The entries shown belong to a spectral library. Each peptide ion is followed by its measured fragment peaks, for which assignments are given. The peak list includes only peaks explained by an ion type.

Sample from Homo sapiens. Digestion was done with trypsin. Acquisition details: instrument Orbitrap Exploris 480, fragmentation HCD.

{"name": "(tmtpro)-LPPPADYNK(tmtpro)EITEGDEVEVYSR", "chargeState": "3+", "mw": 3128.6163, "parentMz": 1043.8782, "mass_to_charge": [136.0759, 175.1193, 305.2147, 381.1771, 390.3038, 418.2984, 425.2144, 478.2307, 524.2825, 653.3262, 752.3969, 881.4366, 1053.4840, 1118.0574, 1283.5800, 1308.1456, 1396.6554], "y": [35, 36, 52, 15, 69, 100, 12, 15, 18, 12, 15, 36, 16, 11, 20, 17, 18], "ann": ["immonium Y", "y1", "cleaved tag", "PPAD internal", "a1", "b1", "y3", "PPPAD internal", "y4", "y5", "y6", "y7", "y9", "y16²⁺", "y11", "y20²⁺", "y12"]}
How sure: confident

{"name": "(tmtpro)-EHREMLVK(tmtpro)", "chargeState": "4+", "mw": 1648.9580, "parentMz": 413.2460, "mass_to_charge": [110.0714, 112.0870, 243.1438, 286.1583, 305.2146, 329.8383, 355.6989, 364.2122, 420.2201, 423.2093, 428.7332, 434.2568, 451.3199, 494.2536, 550.3883, 550.7957, 554.2484, 571.3151, 987.5022], "y": [100, 5, 10, 29, 26, 5, 7, 23, 12, 3, 61, 16, 96, 45, 16, 11, 3, 2, 3], "ann": ["immonium H", "immonium R-NH3", "b3³⁺", "b2²⁺", "cleaved tag", "b5³⁺", "b3-NH3²⁺", "b3²⁺", "b4-NH3²⁺", "HRE internal", "b4²⁺", "b1", "y1", "b5²⁺", "y2", "b6²⁺", "HREM internal", "b2", "b5"]}
How sure: confident

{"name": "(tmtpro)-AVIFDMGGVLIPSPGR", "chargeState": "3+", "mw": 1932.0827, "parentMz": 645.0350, "mass_to_charge": [120.0809, 155.0816, 157.0977, 157.1089, 158.0923, 167.0819, 175.1189, 185.0921, 211.1446, 214.1190, 246.0914, 247.0748, 257.1432, 263.1020, 304.0972, 305.2151, 312.1672, 329.1936, 376.1866, 376.2524, 416.2257, 475.3200, 495.2682, 496.2520, 513.2781, 588.4040, 626.3622, 735.4736, 739.4456, 850.4995, 895.5430, 952.5584, 1095.5848, 1194.6493], "y": [74, 5, 5, 5, 6, 4, 25, 6, 5, 4, 5, 5, 8, 19, 5, 12, 22, 14, 10, 24, 6, 68, 8, 8, 100, 58, 26, 15, 34, 64, 5, 9, 24, 8], "ann": ["immonium F", "PG internal", "GV internal", "y1-H2O", "y1-NH3", "PS-H2O internal", "y1", "PS internal", "IP internal", "GGV internal", "MGG internal", "DM internal", "y5²⁺", "FD internal", "DMG internal", "cleaved tag", "y3-NH3", "y3", "IFD internal", "b1", "y4", "b2", "y5-H2O", "y5-NH3", "y5", "b3", "y6", "b4", "y7", "b5", "y9", "y10", "b8", "b9"]}
How sure: confident